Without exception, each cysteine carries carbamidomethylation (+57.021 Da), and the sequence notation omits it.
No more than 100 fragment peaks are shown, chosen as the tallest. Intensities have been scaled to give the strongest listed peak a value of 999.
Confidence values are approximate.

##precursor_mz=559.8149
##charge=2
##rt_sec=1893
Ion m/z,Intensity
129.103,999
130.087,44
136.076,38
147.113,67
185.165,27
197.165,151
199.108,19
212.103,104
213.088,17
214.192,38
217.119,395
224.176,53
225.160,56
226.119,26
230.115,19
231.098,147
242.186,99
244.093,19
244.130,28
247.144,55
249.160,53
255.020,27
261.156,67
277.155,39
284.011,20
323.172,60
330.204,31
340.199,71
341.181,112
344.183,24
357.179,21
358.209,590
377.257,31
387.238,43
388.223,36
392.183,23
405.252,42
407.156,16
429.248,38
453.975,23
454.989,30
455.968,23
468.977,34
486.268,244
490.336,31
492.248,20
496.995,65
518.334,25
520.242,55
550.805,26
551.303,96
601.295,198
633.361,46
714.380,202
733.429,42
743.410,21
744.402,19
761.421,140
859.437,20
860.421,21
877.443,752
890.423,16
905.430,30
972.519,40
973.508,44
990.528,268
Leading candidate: KIYLDGAPNK, 0.99
Theoretical neutral mass: 1117.6132 Da
Error: +1.9 ppm
Matched intensity: 79%
Bonds covered: 9 of 9
Protein match: Ubiquitin carboxyl-terminal hydrolase 47 (USP47, Q96K76)
Residues the ladder does not order: none
Assigned peaks: y1-H2O 129.103 | y8 877.443 | y3 358.209 | y9 990.528 | y5 486.268 | y7 714.380 | y6 601.295 | b7 761.421 | y3-NH3 341.181 | int PN 212.103 | b2 242.186 | p-NH3²⁺ 551.303 | y3-H2O 340.199 | y1 147.113 | y2 261.156 | b2-NH3 225.160 | int IY-CO 249.160 | b2-H2O 224.176 | b5 633.361 | y1-NH3 130.087 | y9-NH3 973.508 | b3-H2O 387.238 | b3 405.252 | a7 733.429 | b9 972.519 | int IY 277.155 | a2 214.192 | imm(Y) 136.076 | y4 429.248 | b3-NH3 388.223 | a4 490.336 | a3 377.257 | y2-NH3 244.130 | p-H2O²⁺ 550.805 | int GAP 226.119 | b4 518.334 | int YLD 392.183 | y8-NH3 860.421 | b7-H2O 743.410 | int LDGA 357.179 | y8-H2O 859.437 | int DGA 244.093

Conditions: Origin (species): Homo sapiens. These are HCD spectra.